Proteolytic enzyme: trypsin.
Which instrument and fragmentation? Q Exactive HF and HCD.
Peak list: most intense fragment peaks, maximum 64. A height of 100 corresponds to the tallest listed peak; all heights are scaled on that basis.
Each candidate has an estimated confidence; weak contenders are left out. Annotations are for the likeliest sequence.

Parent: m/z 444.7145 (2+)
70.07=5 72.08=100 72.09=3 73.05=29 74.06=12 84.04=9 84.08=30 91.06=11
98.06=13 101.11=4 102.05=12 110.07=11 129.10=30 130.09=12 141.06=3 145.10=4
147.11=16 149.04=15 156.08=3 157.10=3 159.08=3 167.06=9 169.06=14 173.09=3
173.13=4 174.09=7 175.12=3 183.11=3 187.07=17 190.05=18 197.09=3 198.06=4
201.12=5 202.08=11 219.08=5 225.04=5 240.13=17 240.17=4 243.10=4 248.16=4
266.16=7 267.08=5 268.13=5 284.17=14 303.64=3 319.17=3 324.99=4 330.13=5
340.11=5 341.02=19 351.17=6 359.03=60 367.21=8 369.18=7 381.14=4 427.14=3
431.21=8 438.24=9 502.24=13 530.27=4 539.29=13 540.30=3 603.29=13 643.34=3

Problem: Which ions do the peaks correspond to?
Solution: y1 (147.11); y2 (284.17); y3 (431.21); y4 (502.24); y5 (603.29); b2 (187.07); y1-H2O (129.10); y1-NH3 (130.09); y2-H2O (266.16); y3-CH4SO (367.21); y4-CH4SO (438.24); y5-CH4SO (539.29); b2-H2O (169.06); b3-H2O (268.13); b4-H2O (369.18); a1 (102.05); a2 (159.08); immonium V (72.08); immonium T (74.06); immonium E-H2O (84.04); immonium K-NH3 (84.08); immonium K (101.11); immonium H (110.07)

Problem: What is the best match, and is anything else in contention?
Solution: EGVTAM[Oxidation]HK
Estimated confidence: almost certain, 99%

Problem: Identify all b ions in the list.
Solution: b2.

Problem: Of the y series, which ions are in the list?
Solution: y1, y2, y3, y4 and y5.

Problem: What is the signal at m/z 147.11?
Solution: m/z 147.11 corresponds to y1, i.e. the last residue (K), charge 1+.